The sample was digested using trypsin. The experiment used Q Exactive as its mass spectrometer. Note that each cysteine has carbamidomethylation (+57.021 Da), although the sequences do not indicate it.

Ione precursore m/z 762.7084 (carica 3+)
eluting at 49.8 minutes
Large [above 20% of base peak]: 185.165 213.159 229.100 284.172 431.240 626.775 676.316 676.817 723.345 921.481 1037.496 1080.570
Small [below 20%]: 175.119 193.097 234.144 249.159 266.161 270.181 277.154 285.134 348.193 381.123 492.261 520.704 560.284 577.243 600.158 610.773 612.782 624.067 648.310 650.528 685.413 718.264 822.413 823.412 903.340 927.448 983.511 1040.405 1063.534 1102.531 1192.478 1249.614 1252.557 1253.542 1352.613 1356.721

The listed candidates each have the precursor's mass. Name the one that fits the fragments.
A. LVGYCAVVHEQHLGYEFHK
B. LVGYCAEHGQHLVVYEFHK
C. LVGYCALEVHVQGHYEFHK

LVGYCAEHGQHLVVYEFHK (B). Totals of matched b and y ions: 8 for A, 13 for B and 8 for C.

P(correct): 99%
Matched peaks:
185.165  a2
284.172  y2
723.345  y5
213.159  b2
626.775  b11(2+)
431.240  y3
921.481  y7
1037.496  y17(2+)
266.161  y2-H2O
577.243  int. YEFH
285.134  int. FH
560.284  y4
270.181  b3
1356.721  y11
823.412  y6 M+1
822.413  y6
1252.557  b11
927.448  y15(2+)
381.123  int. GYC